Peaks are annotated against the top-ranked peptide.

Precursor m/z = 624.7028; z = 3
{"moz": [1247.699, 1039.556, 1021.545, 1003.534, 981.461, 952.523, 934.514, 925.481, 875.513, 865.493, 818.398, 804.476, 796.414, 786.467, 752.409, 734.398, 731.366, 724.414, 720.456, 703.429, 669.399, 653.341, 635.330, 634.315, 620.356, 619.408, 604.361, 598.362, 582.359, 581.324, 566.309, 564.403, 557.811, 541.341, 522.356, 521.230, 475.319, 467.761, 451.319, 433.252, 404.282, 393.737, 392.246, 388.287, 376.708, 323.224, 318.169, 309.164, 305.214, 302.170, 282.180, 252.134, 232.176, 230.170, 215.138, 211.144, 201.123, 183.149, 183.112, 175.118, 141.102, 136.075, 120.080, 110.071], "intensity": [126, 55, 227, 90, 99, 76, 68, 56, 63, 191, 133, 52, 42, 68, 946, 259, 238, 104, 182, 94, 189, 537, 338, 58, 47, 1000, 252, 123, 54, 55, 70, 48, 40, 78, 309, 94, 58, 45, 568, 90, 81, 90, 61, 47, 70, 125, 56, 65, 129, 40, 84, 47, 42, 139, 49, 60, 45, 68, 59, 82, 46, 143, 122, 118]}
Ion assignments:
internal-LS-H2O: 183.112
internal-LS: 201.123
internal-LT: 215.138
internal-SLT: 302.170
cleaved tag: 305.214
b1: 392.246
y1: 451.319
y2: 522.356
b3: 566.309
y3: 619.408
b4-H2O: 635.330
b4: 653.341
y4-NH3: 703.429
y4: 720.456
a5: 724.414
b5-H2O: 734.398
b5: 752.409
b6: 865.493
b7-H2O: 934.514
b7: 952.523
b8-H2O: 1021.545
b8: 1039.556
Best match: (+304.21)-SSSSVLSSLTPAK(+304.21) (prob. 0.99)
Error: +0.3 ppm
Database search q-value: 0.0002
Protein: Metastasis-associated protein MTA1 (Mta1, Q8K4B0)
Stretches of unproven order: none

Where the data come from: Taxon: Mus musculus. The sample: material: chondrocytes; extract: total protein (unenriched); fraction: 03. Proteins were digested with trypsin. Run on Orbitrap Fusion Lumos.